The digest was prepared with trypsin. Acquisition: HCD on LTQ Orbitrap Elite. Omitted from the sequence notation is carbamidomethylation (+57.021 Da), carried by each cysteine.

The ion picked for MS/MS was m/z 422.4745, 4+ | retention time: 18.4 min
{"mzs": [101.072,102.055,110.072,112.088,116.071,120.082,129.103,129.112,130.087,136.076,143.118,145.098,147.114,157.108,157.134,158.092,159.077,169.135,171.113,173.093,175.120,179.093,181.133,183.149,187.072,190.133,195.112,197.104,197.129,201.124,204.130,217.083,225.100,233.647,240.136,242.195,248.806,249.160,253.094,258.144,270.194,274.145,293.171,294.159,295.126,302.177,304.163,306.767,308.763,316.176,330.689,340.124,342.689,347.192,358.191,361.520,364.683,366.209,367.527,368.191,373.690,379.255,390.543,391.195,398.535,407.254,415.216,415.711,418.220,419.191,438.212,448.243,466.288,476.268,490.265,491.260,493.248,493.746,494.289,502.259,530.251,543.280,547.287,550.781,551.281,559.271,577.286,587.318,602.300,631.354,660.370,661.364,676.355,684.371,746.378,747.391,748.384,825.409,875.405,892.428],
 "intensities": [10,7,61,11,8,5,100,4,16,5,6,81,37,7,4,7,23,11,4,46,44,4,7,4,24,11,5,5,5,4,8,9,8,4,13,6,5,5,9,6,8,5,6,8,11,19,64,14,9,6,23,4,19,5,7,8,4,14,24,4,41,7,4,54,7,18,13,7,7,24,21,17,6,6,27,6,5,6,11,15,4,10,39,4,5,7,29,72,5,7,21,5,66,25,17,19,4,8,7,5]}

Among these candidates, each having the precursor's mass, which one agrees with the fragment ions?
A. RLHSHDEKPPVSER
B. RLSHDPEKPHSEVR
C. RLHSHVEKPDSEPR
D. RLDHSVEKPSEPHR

Candidate A. Matched b and y ions stand at 19 for A, 6 for B, 8 for C and 2 for D.

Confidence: 99%
Fragment assignments:
102.055 → imm(E)
110.072 → imm(H)
112.088 → imm(R-NH3)
129.112 → a1
157.108 → y1-H2O
158.092 → y1-NH3
175.120 → y1
204.130 → b3++
270.194 → b2
304.163 → y2
316.176 → b5++
342.689 → y6++
364.683 → b6-H2O++
367.527 → b9+++
373.690 → b6++
379.255 → a3
391.195 → y3
398.535 → y10+++
407.254 → b3
418.220 → p-NH3++++
438.212 → b7++
466.288 → a4
490.265 → y4
493.746 → b8-NH3++
494.289 → b4
502.259 → b8++
550.781 → b9++
551.281 → b9++ iso1
587.318 → y5
684.371 → y6
746.378 → b6